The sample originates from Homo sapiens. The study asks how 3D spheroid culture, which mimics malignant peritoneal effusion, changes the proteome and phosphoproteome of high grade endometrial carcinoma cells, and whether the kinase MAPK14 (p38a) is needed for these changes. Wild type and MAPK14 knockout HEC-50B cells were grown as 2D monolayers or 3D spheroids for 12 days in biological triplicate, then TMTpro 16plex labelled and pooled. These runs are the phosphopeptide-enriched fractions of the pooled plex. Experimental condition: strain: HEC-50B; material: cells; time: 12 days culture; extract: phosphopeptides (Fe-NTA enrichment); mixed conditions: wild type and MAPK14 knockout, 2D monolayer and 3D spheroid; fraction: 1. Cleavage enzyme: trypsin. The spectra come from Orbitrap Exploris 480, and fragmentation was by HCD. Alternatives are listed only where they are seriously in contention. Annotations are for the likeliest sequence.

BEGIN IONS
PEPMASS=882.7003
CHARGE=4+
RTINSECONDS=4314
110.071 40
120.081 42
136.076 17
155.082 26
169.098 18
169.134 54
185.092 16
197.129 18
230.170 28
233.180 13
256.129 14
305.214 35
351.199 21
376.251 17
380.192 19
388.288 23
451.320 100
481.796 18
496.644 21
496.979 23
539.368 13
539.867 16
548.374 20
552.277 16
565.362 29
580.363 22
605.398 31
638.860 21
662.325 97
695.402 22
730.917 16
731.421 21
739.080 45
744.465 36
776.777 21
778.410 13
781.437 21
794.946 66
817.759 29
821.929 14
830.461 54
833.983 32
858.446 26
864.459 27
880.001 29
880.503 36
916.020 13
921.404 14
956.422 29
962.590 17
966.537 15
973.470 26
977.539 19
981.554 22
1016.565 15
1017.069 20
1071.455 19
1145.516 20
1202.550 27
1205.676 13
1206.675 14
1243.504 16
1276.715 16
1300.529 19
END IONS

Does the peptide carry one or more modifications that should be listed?
Yes, as follows: a TMTpro tag on the N-terminus, phosphorylation on S3, carbamidomethylation on C4 and a TMTpro tag on K29.

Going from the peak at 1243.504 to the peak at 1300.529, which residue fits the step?
The residue mass of glycine (G) is 57.021, which matches the gap of 57.025.

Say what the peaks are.
y1 +K[TMTpro] (451.320), y3 +HR (744.465), y5 +AF (962.590), y5++ (481.796), y7 +QD (1205.676), y8 +A (1276.715), y8++ (638.860), y9++ +L (695.402), y10++ +A (730.917), y12++ +GA (794.946), y13++ +A (830.461), y14++ +V (880.001), y17++ +TTA (1016.565), b1 +[TMTpro]-A (376.251), b6 (956.422), b7 +D (1071.455), b9 +GD (1243.504), b10 +G (1300.529), b4-H3PO4 (662.325), b6-H3PO4 (858.446), b7-H3PO4 (973.470), b9-H3PO4 (1145.516), b10-H3PO4 (1202.550), internal GP (155.082), internal PV-CO (169.134), internal PV (197.129), Imm-H (110.071), Imm-F (120.081), tag ion (305.214), y10++ isotope (731.421), y14++ isotope (880.503), y17++ isotope (1017.069), y7 isotope (1206.675)

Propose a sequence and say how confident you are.
[TMTpro]-AGS[Phospho]C[Carbamidomethyl]PVDGDGPVTTAVAGAALAQDAFHRK[TMTpro] - 90%

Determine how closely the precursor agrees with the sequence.
Expected m/z 882.6954; deviation +5.5 ppm.

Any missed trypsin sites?
1 found, after R28.